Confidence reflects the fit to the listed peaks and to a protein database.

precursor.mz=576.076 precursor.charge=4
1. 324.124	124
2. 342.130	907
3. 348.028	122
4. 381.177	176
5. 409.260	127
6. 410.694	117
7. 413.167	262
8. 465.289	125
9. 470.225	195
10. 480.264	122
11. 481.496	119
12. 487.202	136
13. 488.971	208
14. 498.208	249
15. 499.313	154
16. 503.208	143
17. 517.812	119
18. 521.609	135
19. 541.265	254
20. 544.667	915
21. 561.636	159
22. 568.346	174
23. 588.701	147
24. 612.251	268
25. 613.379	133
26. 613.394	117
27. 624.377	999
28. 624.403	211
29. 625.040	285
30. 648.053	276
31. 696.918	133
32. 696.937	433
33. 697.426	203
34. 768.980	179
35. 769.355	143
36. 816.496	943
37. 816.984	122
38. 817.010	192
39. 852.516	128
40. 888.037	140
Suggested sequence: [Acetyl]-SETAPAAPAAPAPVEKTPVKKKA - 0.60
Neutral mass: 2300.275 Da
Fragment annotation: 342.130 (b3-H2O), 413.167 (b4-H2O), 544.667 (y16+++), 568.346 (y17+++), 624.377 (y19+++), 648.053 (y20+++), 696.937 (y13++), 816.496 (y16++)

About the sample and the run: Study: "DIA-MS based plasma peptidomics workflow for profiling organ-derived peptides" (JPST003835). Sample species: Mus musculus. Sample details: material: plasma; extract: endogenous peptide extract. Data were acquired on peptides that had not been treated with a protease. The peptides were measured on timsTOF HT.